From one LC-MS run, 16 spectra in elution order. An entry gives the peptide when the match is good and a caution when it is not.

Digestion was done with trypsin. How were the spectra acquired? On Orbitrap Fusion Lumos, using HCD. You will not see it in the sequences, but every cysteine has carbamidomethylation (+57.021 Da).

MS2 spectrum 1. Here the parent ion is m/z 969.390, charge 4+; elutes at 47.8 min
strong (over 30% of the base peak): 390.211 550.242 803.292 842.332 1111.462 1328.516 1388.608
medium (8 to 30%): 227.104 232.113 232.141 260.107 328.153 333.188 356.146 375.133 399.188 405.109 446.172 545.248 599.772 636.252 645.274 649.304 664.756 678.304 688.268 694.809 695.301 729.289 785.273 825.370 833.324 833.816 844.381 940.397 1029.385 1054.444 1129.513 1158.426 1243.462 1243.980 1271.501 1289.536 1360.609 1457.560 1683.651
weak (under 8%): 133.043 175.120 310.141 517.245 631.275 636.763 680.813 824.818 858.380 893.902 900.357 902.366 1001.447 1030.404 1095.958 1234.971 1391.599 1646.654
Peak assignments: y(1) at 175.120; y(2) at 232.141; y(3) at 333.188; y(4) at 390.211; y(5) at 550.242; y(6) at 678.304; y(7) at 825.370; y(8) at 940.397; y(9) at 1054.444; y(10) at 1111.462; y(11) at 1271.501; y(11)^2 at 636.252; y(12) at 1328.516; y(12)^2 at 664.756; y(13) at 1457.560; y(13)^2 at 729.289; y(15) at 1683.651; y(15)^2 at 842.332; y(22)^2 at 1243.462; b(2) at 260.107; b(3) at 375.133; b(4) at 446.172; b(5) at 545.248; b(9) at 1001.447; b(10) at 1129.513; b(11) at 1289.536; b(11)^2 at 645.274; b(12) at 1388.608; b(12)^2 at 694.809; b(15)^2 at 858.380; b(16)^2 at 893.902; b(19)^2 at 1095.958; y(15)-H2O^2 at 833.324; y(15)-NH3^2 at 833.816; y(22)-NH3^2 at 1234.971; b(11)-NH3^2 at 636.763; a(1) at 133.043; a(2) at 232.113; a(5) at 517.245; a(12) at 1360.609; internal PE at 227.104; internal PTE-H2O at 310.141; internal PTE at 328.153; internal PEE at 356.146; internal PTEA at 399.188; internal CED at 405.109; internal PTEACE at 688.268
Putative IDs:
1. CVDAVGDRQQCVPTEACEDPEEGCGNDFQCGTGR picked at isotope +1	0.99

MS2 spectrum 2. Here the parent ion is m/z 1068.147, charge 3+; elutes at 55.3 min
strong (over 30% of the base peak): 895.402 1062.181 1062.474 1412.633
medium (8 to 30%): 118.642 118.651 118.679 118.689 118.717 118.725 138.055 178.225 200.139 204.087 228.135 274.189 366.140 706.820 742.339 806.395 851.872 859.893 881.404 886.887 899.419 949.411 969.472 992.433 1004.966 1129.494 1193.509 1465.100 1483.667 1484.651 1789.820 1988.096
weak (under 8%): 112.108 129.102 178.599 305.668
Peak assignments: y(2) at 274.189; y(7) at 806.395; y(8) at 969.472; y(9) at 1129.494; y(11) at 1412.633; y(11)^2 at 706.820; y(12) at 1483.667; y(12)^2 at 742.339; y(15)^2 at 899.419; y(17)^2 at 1004.966; b(2) at 228.135; b(9) at 1193.509; b(14)^2 at 859.893; b(15) at 1789.820; b(15)^2 at 895.402; b(15)-NH3^2 at 886.887; a(2) at 200.139
Putative IDs:
1. NLEENYCRNPNGEKAPWCYTTNSEVR picked at isotope +1	0.90

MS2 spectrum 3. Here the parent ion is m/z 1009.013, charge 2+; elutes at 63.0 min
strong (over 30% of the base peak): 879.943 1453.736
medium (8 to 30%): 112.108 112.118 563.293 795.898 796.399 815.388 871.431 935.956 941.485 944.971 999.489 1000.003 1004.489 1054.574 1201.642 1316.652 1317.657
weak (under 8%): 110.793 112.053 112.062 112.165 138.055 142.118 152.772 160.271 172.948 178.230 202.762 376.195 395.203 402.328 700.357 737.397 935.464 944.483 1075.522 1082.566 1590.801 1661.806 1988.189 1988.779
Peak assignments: y(3) at 376.195; y(6) at 737.397; y(8) at 941.485; y(9) at 1054.574; y(10) at 1201.642; y(11) at 1316.652; y(12) at 1453.736; y(13) at 1590.801; y(13)^2 at 795.898; y(14) at 1661.806; y(15)^2 at 879.943; b(5) at 563.293; b(6) at 700.357; b(7) at 815.388; b(9) at 1075.522; y(15)-NH3^2 at 871.431; y(16)-H2O^2 at 935.464; y(16)-NH3^2 at 935.956; parent-NH3^2 at 1000.003; y(13)^2 isotope at 796.399; y(11) isotope at 1317.657
Putative IDs:
1. KEPAHHDFLGFYVVNSR picked at isotope +1	0.99

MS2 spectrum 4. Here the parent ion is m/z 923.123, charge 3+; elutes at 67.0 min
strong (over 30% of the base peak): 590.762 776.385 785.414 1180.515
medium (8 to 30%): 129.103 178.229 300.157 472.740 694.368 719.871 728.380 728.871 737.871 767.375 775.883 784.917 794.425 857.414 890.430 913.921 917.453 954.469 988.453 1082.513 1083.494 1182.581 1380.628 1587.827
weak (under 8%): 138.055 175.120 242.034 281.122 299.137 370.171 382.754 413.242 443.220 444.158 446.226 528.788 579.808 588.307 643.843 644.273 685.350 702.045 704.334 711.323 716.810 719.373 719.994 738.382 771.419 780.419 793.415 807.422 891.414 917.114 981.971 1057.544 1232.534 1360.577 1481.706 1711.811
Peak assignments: y(1) at 175.120; y(9) at 1180.515; y(9)^2 at 590.762; y(11) at 1380.628; b(7) at 807.422; b(8)^2 at 472.740; b(9) at 1057.544; b(10)^2 at 579.808; b(11)^2 at 643.843; b(12)^2 at 694.368; b(13)^2 at 737.871; b(14) at 1587.827; b(14)^2 at 794.425; b(12)-H2O^2 at 685.350; b(13)-H2O^2 at 728.871; b(14)-H2O^2 at 785.414; parent-H2O^3 at 917.114; parent-NH3^3 at 917.453
Putative IDs:
1. HLRLDGN[+0.9840]HITQTSLPPDMYECLR	0.80

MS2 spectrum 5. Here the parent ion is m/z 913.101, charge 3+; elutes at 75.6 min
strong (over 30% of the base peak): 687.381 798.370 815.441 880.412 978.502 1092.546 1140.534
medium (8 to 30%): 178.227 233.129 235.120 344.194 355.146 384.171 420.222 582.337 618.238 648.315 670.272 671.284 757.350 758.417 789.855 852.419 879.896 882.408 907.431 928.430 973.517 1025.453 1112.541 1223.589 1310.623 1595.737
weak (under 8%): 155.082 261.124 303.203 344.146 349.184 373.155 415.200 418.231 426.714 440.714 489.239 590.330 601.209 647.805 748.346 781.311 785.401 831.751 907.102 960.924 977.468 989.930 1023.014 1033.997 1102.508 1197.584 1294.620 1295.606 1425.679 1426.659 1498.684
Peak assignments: y(3) at 303.203; y(4) at 418.231; y(7) at 785.401; y(20)^2 at 1197.584; y(21)^3 at 831.751; b(3) at 344.146; b(8) at 973.517; parent-H2O^3 at 907.102; parent-NH3^3 at 907.431
Putative IDs:
1. EDVIFNRVPYLECSTEHVMN[+0.9840]GVK	0.50

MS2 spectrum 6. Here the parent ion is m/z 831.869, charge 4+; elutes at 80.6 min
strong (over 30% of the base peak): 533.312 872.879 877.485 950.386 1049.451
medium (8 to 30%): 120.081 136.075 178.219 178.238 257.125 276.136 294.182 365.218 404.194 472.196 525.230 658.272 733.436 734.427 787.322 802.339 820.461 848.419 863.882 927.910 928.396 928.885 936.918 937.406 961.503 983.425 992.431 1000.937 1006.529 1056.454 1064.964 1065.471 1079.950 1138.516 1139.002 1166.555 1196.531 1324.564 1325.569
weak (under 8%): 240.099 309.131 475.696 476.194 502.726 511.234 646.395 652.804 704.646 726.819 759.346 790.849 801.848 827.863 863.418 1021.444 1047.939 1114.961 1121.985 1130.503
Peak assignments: y(2) at 294.182; y(3) at 365.218; y(5) at 533.312; y(6) at 646.395; y(7) at 733.436; y(8) at 820.461; y(9) at 877.485; y(10) at 1006.529; y(11) at 1166.555; y(16)^2 at 872.879; y(17)^2 at 936.918; y(18)^2 at 1000.937; y(19)^2 at 1064.964; y(20)^2 at 1138.516; b(3) at 309.131; b(4) at 472.196; b(5) at 658.272; b(6) at 787.322; b(7) at 950.386; b(7)^2 at 475.696; b(8) at 1049.451; b(8)^2 at 525.230; b(9) at 1196.531; b(10) at 1324.564; b(11)^2 at 726.819; b(12)^2 at 790.849; b(17)^2 at 1079.950; y(16)-H2O^2 at 863.882; y(17)-H2O^2 at 927.910; y(17)-NH3^2 at 928.396; y(18)-NH3^2 at 992.431; y(19)-NH3^2 at 1056.454; y(23)-NH3^2 at 1325.569; internal QQ at 257.125; internal FQ at 276.136; internal FQQ at 404.194; immonium F at 120.081; immonium Y at 136.075; b(7)^2 isotope at 476.194; y(19)^2 isotope at 1065.471
Putative IDs:
1. GNHYWEYVFQQQPSQEDCEGSSLPAAFK and a sodium ion in place of a proton (+21.982 Da), position not fixed by the fragments	0.90

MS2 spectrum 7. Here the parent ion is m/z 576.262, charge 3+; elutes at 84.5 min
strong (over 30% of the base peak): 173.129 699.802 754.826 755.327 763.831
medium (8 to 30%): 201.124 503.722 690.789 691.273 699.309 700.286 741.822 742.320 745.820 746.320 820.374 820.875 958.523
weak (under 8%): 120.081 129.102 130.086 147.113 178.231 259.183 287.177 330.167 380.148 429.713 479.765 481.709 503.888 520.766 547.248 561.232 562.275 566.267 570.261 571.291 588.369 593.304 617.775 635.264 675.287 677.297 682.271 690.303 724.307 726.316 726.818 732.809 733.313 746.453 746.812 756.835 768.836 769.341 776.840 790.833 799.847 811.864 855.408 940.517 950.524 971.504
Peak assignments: y(1) at 147.113; y(7) at 855.408; y(9)^2 at 561.232; y(10)^2 at 617.775; y(11)^2 at 699.309; y(12)^2 at 763.831; y(13)^2 at 820.374; y(13)^3 at 547.248; b(2) at 201.124; b(3) at 330.167; y(1)-H2O at 129.102; y(1)-NH3 at 130.086; y(11)-H2O^2 at 690.303; y(11)-NH3^2 at 690.789; y(12)-H2O^2 at 754.826; y(13)-NH3^2 at 811.864; a(2) at 173.129; parent-H2O^3 at 570.261; internal LD[+37.9469]L at 380.148; immonium F at 120.081; y(12)-H2O^2 isotope at 755.327; y(13)^2 isotope at 820.875
Putative IDs:
1. SLEYLDLSFNQMTK, carrying a calcium ion in place of two protons (+37.947 Da) at an undetermined site	0.90

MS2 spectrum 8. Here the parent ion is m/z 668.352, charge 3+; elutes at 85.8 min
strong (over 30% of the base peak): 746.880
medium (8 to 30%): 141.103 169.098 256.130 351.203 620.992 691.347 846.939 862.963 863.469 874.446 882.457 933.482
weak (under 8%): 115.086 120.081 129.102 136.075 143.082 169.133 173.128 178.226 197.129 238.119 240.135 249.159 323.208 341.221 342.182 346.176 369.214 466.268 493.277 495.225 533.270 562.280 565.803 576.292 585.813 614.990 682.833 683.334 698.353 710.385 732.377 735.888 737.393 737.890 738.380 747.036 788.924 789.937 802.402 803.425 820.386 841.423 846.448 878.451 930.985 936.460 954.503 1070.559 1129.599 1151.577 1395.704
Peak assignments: -
Putative IDs: no reliable match

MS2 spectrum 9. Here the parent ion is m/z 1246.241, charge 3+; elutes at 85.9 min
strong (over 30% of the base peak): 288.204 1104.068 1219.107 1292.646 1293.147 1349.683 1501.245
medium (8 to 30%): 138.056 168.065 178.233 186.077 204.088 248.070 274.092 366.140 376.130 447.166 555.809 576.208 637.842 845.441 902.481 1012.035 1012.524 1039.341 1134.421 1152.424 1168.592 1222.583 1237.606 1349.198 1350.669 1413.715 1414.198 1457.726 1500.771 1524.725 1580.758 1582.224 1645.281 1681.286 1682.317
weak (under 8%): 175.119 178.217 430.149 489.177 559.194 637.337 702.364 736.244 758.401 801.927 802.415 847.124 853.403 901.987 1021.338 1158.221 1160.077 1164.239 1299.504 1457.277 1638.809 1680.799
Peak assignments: y(1) at 175.119; y(2) at 288.204; y(9)^2 at 555.809; y(10)^2 at 637.337; y(12)^2 at 758.401; y(13)^2 at 801.927; y(14)^2 at 845.441; y(15)^2 at 901.987; y(17)^2 at 1012.035; y(19)^2 at 1104.068; y(20)^2 at 1168.592; y(21)^2 at 1219.107; y(22)^2 at 1292.646; y(23)^2 at 1349.198; y(24)^2 at 1413.715; y(27)^2 at 1580.758; y(28)^2 at 1645.281; y(29)^2 at 1680.799; b(2) at 248.070; b(3) at 376.130; b(4) at 447.166; b(5) at 576.208; b(6) at 736.244; b(9) at 1039.341; b(10) at 1152.424; b(11) at 1299.504; y(20)-NH3^2 at 1160.077; b(9)-H2O at 1021.338; b(10)-H2O at 1134.421; internal CQAE at 489.177; y(10)^2 isotope at 637.842; y(15)^2 isotope at 902.481; y(22)^2 isotope at 1293.147
Putative IDs:
1. SCQAECSSELFTEPSGYISSLEYPRPYPPDLR picked at isotope +1	0.99

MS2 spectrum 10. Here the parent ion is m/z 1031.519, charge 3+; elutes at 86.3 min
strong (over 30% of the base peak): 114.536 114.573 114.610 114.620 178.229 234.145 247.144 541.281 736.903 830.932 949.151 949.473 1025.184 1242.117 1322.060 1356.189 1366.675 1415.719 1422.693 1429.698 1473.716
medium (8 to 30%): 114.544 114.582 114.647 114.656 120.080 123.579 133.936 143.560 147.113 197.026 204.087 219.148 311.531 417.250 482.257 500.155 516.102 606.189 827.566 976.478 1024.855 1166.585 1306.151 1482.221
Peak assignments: y(1) at 147.113; y(2) at 234.145; y(4) at 482.257; y(9)^2 at 541.281; y(20)^2 at 1166.585; b(2) at 247.144; b(4) at 417.250; b(13) at 1415.719; b(25)^2 at 1429.698; a(2) at 219.148; parent-H2O^3 at 1025.184; immonium F at 120.080
Putative IDs:
1. VFIGIN[+0.9840]DLEREGAFVYADRSPMQTFSK picked at isotope +1	0.70
2. VFIGINDLEREGAFVYADRSPMQTFSK picked at isotope +2	0.20
A deamidated peptide is hard to tell from a heavier isotope of the unmodified one.

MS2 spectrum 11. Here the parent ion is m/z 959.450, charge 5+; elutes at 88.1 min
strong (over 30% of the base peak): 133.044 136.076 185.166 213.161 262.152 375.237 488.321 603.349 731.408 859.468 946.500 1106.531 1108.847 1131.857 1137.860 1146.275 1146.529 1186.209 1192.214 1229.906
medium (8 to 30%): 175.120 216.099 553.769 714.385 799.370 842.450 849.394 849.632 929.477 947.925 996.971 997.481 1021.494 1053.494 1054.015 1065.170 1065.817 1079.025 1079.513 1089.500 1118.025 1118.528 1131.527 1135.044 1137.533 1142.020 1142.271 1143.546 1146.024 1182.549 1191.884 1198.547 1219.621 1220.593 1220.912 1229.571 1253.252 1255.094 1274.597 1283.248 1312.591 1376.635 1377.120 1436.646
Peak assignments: y(1) at 175.120; y(2) at 262.152; y(3) at 375.237; y(4) at 488.321; y(5) at 603.349; y(6) at 731.408; y(7) at 859.468; y(8) at 946.500; y(9) at 1106.531; y(9)^2 at 553.769; y(10) at 1219.621; y(17)^2 at 1021.494; b(2) at 213.161; b(17)^2 at 996.971; b(18)^2 at 1053.494; b(19)^2 at 1118.025; b(29)^3 at 1137.533; b(30)^3 at 1191.884; b(31)^3 at 1229.571; y(6)-NH3 at 714.385; y(7)-NH3 at 842.450; y(8)-NH3 at 929.477; y(9)-NH3 at 1089.500; a(2) at 185.166; internal SQ at 216.099; immonium C(cam) at 133.044; immonium Y at 136.076; b(17)^2 isotope at 997.481; b(19)^2 isotope at 1118.528; b(29)^3 isotope at 1137.860; b(30)^3 isotope at 1192.214; b(31)^3 isotope at 1229.906
Putative IDs:
1. LVMDVAHIHEECCKGNVLECLQDGERVMSYICSQQDILSR picked at isotope +1	0.50
2. LVMDVAHIHEECCKGN[+0.9840]VLECLQDGERVMSYICSQQDILSR	0.30
3. LVMDVAHIHEECCKGNVLECLQ[+0.9840]DGERVMSYICSQQDILSR	0.10

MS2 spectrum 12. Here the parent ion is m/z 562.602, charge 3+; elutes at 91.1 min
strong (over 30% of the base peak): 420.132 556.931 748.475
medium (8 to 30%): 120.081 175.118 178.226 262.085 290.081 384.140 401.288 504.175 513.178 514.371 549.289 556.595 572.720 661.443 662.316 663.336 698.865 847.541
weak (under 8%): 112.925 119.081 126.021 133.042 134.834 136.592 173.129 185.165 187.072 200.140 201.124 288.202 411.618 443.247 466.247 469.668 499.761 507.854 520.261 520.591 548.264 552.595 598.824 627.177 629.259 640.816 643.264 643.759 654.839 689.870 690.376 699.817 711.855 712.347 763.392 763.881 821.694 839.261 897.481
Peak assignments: y(1) at 175.118; y(2) at 288.202; y(3) at 401.288; y(4) at 514.371; y(5) at 661.443; y(6) at 748.475; y(7) at 847.541; y(9)^2 at 549.289; y(10)^2 at 598.824; y(11)^2 at 663.336; y(12)^2 at 698.865; y(12)^3 at 466.247; y(13)^2 at 763.392; b(2) at 290.081; b(7) at 839.261; y(11)-NH3^2 at 654.839; a(1) at 133.042; a(2) at 262.085; parent-H2O^3 at 556.595; parent-NH3^3 at 556.931; immonium F at 120.081
Putative IDs:
1. CEAEVPDVSFLLLR, carrying a calcium ion in place of two protons (+37.947 Da) at an undetermined site	0.90

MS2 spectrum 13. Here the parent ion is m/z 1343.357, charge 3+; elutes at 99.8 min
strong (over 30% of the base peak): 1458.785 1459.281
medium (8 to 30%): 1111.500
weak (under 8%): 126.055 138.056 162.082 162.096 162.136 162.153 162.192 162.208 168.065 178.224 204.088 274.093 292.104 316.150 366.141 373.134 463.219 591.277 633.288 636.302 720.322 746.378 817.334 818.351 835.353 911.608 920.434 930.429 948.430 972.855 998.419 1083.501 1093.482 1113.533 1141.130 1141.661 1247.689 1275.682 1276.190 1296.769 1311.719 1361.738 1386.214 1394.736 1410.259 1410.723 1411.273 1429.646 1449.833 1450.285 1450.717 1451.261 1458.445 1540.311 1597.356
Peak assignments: y(9) at 911.608; y(13) at 1296.769; y(22)^2 at 1141.130; y(25)^2 at 1275.682; y(27)^2 at 1361.738; y(28)^2 at 1410.259; y(29)^2 at 1458.785; y(30)^2 at 1540.311; b(3) at 316.150; b(4) at 463.219; b(5) at 591.277; b(6) at 720.322; b(7) at 835.353; b(8) at 948.430; b(9) at 1111.500; y(29)-NH3^2 at 1450.285; b(7)-H2O at 817.334; b(8)-H2O at 930.429; b(9)-H2O at 1093.482; a(8) at 920.434; a(9) at 1083.501; internal QED at 373.134; y(25)^2 isotope at 1276.190; y(29)^2 isotope at 1459.281
Putative IDs:
1. SDLFQEDLYPPTAGPDAALTAEEWLGGRDAGPLLISLK picked at isotope +1	0.90

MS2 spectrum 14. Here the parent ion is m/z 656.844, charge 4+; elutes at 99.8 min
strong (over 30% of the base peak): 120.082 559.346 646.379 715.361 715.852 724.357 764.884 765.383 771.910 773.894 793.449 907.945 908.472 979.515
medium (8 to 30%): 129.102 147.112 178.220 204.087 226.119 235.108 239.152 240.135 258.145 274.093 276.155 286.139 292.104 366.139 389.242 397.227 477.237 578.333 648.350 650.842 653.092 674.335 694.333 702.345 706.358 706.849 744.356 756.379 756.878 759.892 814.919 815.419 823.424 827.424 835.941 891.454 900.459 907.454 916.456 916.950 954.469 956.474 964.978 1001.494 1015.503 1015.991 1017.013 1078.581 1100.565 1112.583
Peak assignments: y(1) at 147.112; y(2) at 276.155; y(3) at 389.242; y(5) at 559.346; y(6) at 646.379; y(7) at 793.449; y(7)^2 at 397.227; y(8) at 908.472; y(9) at 979.515; y(10) at 1078.581; y(13)^2 at 715.361; y(14)^2 at 771.910; y(15)^2 at 835.941; y(16)^2 at 900.459; y(17)^2 at 964.978; y(18)^2 at 1015.503; b(12)^2 at 724.357; b(13)^2 at 773.894; b(14)^2 at 823.424; b(16)^2 at 916.456; y(1)-H2O at 129.102; y(2)-H2O at 258.145; y(8)-NH3 at 891.454; y(13)-H2O^2 at 706.358; y(13)-NH3^2 at 706.849; y(15)-NH3^2 at 827.424; y(17)-NH3^2 at 956.474; b(2)-H2O at 239.152; b(2)-NH3 at 240.135; b(5)-NH3 at 578.333; b(12)-NH3^2 at 715.852; b(13)-H2O^2 at 764.884; b(13)-NH3^2 at 765.383; b(14)-NH3^2 at 814.919; b(16)-H2O^2 at 907.454; b(16)-NH3^2 at 907.945; internal PQ at 226.119; internal FS at 235.108; internal VAD at 286.139; immonium F at 120.082; b(14)-NH3^2 isotope at 815.419; b(16)^2 isotope at 916.950
Putative IDs:
1. QKPQITEEQLETVVADFSGLLEK with a sodium ion in place of a proton (+21.982 Da); the site is not settled	0.90

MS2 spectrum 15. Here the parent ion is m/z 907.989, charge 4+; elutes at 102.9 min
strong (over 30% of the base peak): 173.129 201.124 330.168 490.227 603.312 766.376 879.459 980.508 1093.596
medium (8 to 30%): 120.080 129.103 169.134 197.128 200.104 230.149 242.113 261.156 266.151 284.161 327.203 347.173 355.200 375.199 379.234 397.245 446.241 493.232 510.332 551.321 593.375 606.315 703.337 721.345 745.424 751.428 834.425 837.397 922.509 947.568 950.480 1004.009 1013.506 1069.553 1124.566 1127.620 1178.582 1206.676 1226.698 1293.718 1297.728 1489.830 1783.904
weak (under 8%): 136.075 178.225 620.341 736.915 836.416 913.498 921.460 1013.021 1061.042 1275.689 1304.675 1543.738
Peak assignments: y(2) at 261.156; y(3) at 375.199; y(4) at 490.227; y(5) at 603.312; y(6) at 766.376; y(7) at 879.459; y(8) at 980.508; y(9) at 1093.596; y(10) at 1206.676; y(11) at 1293.718; y(13) at 1489.830; y(13)^2 at 745.424; y(17)^2 at 922.509; b(2) at 201.124; b(3) at 330.168; b(4) at 493.232; b(5) at 606.315; b(6) at 721.345; b(7) at 834.425; b(8) at 921.460; b(15) at 1783.904; b(19)^2 at 1069.553; y(1)-H2O at 129.103; y(11)-H2O at 1275.689; y(13)-NH3^2 at 736.915; y(17)-H2O^2 at 913.498; b(6)-H2O at 703.337; b(18)-H2O^2 at 1004.009; b(19)-NH3^2 at 1061.042; a(2) at 173.129; internal PV-CO at 169.134; internal PV at 197.128; internal TK at 230.149; internal PSG at 242.113; internal PVS-H2O at 266.151; internal PVS at 284.161; internal LPSG at 355.200; internal LPVS at 397.245; internal PVSLL at 510.332; internal PSGLPV at 551.321; immonium F at 120.080; immonium Y at 136.075
Putative IDs:
1. SLEYLDLSFNQMTKLPSGLPVSLLTLYLDNNK picked at isotope +2	0.99

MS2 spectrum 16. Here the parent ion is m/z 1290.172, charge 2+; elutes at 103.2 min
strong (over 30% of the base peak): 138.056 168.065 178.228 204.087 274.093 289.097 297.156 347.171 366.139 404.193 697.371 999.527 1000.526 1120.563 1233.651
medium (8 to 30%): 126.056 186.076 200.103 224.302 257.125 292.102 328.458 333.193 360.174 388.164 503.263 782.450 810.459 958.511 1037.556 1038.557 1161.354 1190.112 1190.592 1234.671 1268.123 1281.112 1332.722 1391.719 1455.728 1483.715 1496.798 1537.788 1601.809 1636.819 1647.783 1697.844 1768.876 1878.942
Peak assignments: y(2) at 333.193; y(9) at 1120.563; y(10) at 1233.651; y(11) at 1332.722; y(14) at 1697.844; y(15) at 1768.876; b(3) at 289.097; b(4) at 388.164; b(7) at 697.371; b(8) at 810.459; y(18)-H2O^2 at 1038.557
Putative IDs:
1. AGCVPVIIADSYVLPFSEVLDWK picked at isotope +1	0.90